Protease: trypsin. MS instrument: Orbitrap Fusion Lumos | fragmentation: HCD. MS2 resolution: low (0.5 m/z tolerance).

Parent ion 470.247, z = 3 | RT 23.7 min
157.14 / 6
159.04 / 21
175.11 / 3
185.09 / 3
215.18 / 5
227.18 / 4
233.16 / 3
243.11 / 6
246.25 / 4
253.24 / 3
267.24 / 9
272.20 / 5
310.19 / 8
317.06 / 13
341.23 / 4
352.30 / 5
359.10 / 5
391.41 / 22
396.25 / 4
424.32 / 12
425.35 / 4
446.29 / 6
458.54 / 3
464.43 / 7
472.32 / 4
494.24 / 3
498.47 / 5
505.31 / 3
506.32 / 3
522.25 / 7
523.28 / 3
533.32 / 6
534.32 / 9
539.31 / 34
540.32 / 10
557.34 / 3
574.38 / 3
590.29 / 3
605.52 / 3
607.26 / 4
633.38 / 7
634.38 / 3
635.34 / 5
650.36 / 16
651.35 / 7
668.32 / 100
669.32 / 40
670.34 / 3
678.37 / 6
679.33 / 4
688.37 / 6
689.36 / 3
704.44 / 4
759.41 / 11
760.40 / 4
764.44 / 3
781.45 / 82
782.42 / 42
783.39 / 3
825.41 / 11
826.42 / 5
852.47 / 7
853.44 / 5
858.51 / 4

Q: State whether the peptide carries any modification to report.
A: None.

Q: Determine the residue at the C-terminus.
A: R = arginine.

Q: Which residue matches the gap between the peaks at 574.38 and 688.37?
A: Here the gap is 113.99, a match for asparagine (N) with its residue mass of 114.04.

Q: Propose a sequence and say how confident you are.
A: QATLHVANQEAAR
Confidence in the match: 99%

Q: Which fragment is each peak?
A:
y1: 175.11
y2: 246.25
y3: 317.06
y3++: 159.04
y4: 446.29
y5: 574.38
y6: 688.37
y7: 759.41
y8: 858.51
y11++: 605.52
b6: 650.36
b4-H2O: 396.25
b5-H2O: 533.32
b5-NH3: 534.32
b5-H2O++: 267.24
b6 isotope: 651.35
y6 isotope: 689.36
y7 isotope: 760.40

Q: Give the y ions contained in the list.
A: y1, y2, y3, y4, y5, y6, y7, y8 and y11.

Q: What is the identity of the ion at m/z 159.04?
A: That peak, m/z 159.04, is y3++: the last 3 residues (AAR), charge 2+.

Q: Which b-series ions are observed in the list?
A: b6.

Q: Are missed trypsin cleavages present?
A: No missed cleavages.